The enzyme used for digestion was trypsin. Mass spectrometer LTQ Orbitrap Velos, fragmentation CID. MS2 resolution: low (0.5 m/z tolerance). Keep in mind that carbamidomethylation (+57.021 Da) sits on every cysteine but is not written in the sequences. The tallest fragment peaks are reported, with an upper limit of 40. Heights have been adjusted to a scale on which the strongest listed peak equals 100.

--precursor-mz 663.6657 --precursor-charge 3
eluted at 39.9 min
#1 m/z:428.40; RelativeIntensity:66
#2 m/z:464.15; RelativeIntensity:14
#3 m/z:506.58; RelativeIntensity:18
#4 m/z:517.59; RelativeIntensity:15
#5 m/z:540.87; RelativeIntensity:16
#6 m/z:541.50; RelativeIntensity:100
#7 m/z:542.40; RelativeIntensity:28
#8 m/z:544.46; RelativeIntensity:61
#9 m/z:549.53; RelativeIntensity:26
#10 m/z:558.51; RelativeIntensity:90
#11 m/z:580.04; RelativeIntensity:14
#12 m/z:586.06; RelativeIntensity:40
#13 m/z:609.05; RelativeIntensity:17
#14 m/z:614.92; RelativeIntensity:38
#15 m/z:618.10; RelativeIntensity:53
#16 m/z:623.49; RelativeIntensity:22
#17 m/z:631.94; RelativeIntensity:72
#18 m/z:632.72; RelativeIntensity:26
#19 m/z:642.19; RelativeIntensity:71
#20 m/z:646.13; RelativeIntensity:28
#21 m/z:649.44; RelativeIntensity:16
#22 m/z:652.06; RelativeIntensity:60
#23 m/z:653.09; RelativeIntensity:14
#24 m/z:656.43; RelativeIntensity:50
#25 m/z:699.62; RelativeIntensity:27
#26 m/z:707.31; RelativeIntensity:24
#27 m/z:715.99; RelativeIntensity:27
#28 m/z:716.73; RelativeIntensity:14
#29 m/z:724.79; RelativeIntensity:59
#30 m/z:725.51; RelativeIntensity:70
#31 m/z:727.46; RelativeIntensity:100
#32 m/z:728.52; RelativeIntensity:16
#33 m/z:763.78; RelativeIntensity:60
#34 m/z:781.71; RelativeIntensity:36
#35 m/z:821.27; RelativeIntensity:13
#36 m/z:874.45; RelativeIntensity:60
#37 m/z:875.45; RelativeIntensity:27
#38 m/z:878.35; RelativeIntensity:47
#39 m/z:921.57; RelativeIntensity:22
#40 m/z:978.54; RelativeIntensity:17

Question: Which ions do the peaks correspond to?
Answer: 428.40 (y4); 464.15 (b4); 506.58 (y9++); 541.50 (y5); 542.40 (y5 13C); 549.53 (b10-H2O++); 558.51 (b10++); 614.92 (y17+++); 631.94 (b11++); 642.19 (y12++); 656.43 (y6); 699.62 (y13++); 707.31 (b6); 715.99 (b13-H2O++); 724.79 (b13++); 727.46 (y7); 728.52 (y7 13C); 763.78 (y14++); 781.71 (b14++); 821.27 (y15++ or b15-H2O++); 874.45 (y8); 875.45 (y8 13C); 878.35 (y16++); 921.57 (b8 or y17++); 978.54 (b9)

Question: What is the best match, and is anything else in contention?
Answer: {"FSNDKDLTGHFADLPVGR": 0.99}